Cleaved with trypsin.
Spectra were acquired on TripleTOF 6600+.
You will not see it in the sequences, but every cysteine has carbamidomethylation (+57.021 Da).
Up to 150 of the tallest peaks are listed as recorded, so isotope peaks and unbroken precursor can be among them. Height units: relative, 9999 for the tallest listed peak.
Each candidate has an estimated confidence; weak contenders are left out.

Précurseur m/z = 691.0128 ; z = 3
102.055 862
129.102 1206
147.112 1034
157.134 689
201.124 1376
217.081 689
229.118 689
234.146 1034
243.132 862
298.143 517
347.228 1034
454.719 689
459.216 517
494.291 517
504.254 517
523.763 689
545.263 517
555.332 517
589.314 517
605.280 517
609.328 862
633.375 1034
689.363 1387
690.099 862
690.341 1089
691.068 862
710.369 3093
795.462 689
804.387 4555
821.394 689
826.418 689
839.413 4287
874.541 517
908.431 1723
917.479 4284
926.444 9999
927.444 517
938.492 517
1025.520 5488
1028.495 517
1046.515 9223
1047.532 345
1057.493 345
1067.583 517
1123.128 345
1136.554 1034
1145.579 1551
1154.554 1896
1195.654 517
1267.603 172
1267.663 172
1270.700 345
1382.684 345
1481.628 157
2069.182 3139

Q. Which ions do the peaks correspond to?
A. 102.055 (Imm-E); 129.102 (y1-H2O); 147.112 (y1); 201.124 (int. LS); 217.081 (int. SE); 229.118 (int. DI); 234.146 (y2); 243.132 (int. IE); 347.228 (y3); 454.719 (y8-H2O++); 459.216 (b4-NH3); 494.291 (y4); 504.254 (y9-H2O++); 523.763 (b9++); 609.328 (y5); 689.363 (b6); 710.369 (y6); 804.387 (b7); 821.394 (y7-H2O); 839.413 (y7); 908.431 (y8-H2O); 917.479 (b8); 926.444 (y8); 927.444 (y8 isotope); 1025.520 (y9); 1028.495 (b9-H2O); 1046.515 (b9); 1136.554 (y10-H2O); 1145.579 (b10); 1154.554 (y10); 1267.663 (y11); 1382.684 (y12)

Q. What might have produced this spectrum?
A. AKFENVDIEVSETDFLSK
Certainty: secure, 99%
Close rivals: n/a